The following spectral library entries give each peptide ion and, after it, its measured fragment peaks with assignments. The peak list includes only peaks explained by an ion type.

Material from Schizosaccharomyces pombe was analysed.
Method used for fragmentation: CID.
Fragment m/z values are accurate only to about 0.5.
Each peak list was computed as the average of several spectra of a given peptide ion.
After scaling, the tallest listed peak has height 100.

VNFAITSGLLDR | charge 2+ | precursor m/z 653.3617
214.2  5 "b2"
290.2  8 "y2"
333.2  6 "a3"
361.2  11 "b3"
403.3  15 "y3"
415.0  9 "b4-17"
432.3  8 "b4"
516.2  11 "y4"
528.1  16 "b5-17"
545.4  24 "b5"
546.6  6 "b5 13C"
573.3  46 "y5"
574.4  5 "y5 13C"
628.3  15 "b6-18"
644.4  24 "precursor-18^2+"
715.4  12 "b7-18"
733.3  9 "b7"
761.4  100 "y7"
762.5  11 "y7 13C"
874.5  43 "y8"
886.4  5 "b9-17"
903.4  12 "b9"
945.5  27 "y9"
946.6  4 "y9 13C"
1016.5  12 "b10"
1092.6  25 "y10"
1131.5  5 "b11"
ID confidence: confident, 99%